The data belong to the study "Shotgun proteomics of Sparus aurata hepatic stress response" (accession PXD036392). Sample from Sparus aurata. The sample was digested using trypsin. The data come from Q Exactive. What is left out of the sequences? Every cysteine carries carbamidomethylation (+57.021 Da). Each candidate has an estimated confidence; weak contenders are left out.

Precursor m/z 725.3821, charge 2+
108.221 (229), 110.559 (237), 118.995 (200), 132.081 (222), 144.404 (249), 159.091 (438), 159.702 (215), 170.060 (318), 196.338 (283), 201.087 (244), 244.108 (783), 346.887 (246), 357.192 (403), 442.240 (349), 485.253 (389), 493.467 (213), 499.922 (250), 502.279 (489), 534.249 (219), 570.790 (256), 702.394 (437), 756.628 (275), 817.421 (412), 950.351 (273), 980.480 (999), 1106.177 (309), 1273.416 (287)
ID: WGLIYDSIPMVR
Confidence in the match: confident
Close rivals: nothing close
PTMs: none
Theoretical neutral mass: 1448.7486 Da
Error: +0.7 ppm
Bond coverage: 6 of 11
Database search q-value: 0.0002
Species: Sparus aurata
Measured neutral mass: 1448.750 Da
Residues whose order the peaks leave open: W1-G2, S7-I8, P9-R12
Peak annotations: 159.091 [Imm-W], 244.108 [b2], 357.192 [b3], 485.253 [y4-NH3], 502.279 [y4], 702.394 [y6], 817.421 [y7], 980.480 [y8]